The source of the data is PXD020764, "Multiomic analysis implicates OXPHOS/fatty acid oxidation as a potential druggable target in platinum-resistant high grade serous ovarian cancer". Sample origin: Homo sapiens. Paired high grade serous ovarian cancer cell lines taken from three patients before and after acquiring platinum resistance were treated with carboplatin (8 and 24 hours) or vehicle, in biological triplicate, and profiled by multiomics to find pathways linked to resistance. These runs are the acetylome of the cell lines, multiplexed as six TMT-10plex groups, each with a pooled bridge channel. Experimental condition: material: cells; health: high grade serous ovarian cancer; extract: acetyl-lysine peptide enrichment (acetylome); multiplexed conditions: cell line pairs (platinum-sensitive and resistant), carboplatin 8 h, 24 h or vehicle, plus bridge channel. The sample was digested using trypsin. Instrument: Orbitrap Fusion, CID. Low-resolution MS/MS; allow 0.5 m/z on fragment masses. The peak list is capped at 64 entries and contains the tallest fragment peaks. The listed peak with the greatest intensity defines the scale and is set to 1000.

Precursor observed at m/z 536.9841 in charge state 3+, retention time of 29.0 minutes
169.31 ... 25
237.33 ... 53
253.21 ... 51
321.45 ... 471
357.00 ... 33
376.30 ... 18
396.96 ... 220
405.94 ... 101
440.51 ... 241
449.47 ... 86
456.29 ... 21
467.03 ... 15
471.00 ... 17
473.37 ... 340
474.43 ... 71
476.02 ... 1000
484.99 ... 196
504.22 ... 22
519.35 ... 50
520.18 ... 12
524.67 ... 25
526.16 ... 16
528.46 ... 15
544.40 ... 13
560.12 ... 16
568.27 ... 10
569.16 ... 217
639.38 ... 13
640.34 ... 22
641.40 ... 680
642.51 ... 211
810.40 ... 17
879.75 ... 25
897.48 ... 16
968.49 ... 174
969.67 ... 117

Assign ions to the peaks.
376.30: y1 +K[+229.1629]; 473.37: y2 +P; 237.33: y2²⁺; 544.40: y3 +A; 641.40: y4 +P; 321.45: y4²⁺; 357.00: y5²⁺ +A; 456.29: b2 +[+229.1629]-PE; 640.34: b4 +PS; 405.94: b5²⁺ +K[+42.0106]; 897.48: b6 +S; 449.47: b6²⁺; 968.49: b7 +A; 484.99: b7²⁺; 569.16: b9²⁺ +PA; 396.96: b5-H2O²⁺; 440.51: b6-H2O²⁺; 476.02: b7-H2O²⁺; 474.43: y2 13C; 642.51: y4 13C

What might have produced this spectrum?
#1 [+229.1629]-PEPSK[+42.0106]SAPAPK[+229.1629], secure

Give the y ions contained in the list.
y1, y2, y3, y4 and y5.

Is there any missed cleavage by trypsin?
Zero missed sites.